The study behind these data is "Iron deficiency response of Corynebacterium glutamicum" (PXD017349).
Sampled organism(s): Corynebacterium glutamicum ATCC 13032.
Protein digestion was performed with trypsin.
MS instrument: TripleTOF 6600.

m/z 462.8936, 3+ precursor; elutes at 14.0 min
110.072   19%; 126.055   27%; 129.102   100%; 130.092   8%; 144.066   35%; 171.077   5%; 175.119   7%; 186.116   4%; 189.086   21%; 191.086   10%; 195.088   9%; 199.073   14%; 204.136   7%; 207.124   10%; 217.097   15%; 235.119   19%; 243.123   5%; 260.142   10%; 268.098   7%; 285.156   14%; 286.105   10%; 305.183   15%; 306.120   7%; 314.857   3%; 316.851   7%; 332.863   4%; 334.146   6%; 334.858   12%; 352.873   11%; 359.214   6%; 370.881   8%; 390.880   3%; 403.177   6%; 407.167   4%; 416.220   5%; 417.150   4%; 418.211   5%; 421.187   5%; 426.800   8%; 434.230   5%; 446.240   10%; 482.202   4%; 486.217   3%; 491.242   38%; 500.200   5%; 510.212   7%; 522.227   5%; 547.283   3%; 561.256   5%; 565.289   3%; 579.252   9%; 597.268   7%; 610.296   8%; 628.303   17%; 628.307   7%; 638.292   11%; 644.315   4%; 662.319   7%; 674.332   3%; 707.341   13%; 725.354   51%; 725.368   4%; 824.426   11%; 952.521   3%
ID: DTSMKVPHGETGK
Estimated confidence: 99%
Monoisotopic mass: 1385.6609 Da
Cleavages seen: 8 of 12
From protein: DNA-directed RNA polymerase subunit beta (rpoB, Q8NT26)
Location: 822-834
Organism: Corynebacterium glutamicum
Measured neutral mass: 1385.659 Da
Stretches of unproven order: D1-M4, G12-K13
Ions assigned:
  110.072 imm. H
  129.102 y1-H2O
  189.086 a2
  199.073 b2-H2O
  204.136 y2
  286.105 b3-H2O
  305.183 y3
  359.214 int MKV
  416.220 y4-H2O
  417.150 b4-H2O
  434.230 y4
  446.240 int SMKV
  491.242 y5
  579.252 int PHGETG
  610.296 y6-H2O
  628.303 y6
  644.315 b6-H2O
  662.319 b6
  707.341 y7-H2O
  725.354 y7
  824.426 y8
  952.521 y9